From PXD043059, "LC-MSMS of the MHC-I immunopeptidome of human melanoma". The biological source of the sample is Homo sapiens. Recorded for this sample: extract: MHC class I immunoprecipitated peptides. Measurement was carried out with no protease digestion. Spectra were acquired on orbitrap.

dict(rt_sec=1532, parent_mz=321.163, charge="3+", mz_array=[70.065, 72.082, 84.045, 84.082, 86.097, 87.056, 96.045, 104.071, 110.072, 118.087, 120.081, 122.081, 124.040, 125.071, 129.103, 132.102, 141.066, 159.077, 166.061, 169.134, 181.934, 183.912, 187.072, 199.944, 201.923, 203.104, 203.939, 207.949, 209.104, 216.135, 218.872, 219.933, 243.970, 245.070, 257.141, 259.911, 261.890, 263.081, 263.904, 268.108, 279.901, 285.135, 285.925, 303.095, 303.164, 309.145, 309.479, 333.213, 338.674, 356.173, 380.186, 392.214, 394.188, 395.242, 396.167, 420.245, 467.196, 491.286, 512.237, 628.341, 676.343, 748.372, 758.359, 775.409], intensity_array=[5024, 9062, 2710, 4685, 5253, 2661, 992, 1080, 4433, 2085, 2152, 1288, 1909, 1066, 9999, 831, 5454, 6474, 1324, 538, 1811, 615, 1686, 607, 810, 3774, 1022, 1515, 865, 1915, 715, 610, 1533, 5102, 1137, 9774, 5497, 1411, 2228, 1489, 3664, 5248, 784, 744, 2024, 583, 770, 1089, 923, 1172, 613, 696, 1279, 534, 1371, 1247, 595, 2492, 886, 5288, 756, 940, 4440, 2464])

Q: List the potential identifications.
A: GEFHASSKV
How sure: 0.99

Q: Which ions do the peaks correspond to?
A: 72.08: immonium V, 84.05: immonium E-H2O, 84.08: immonium K-NH3, 110.07: immonium H, 118.09: y1, 120.08: immonium F, 159.08: a2, 187.07: b2, 303.16: int. SSK, 333.21: y3, 356.17: int. FHA, 420.25: y4, 491.29: y5, 628.34: y6, 775.41: y7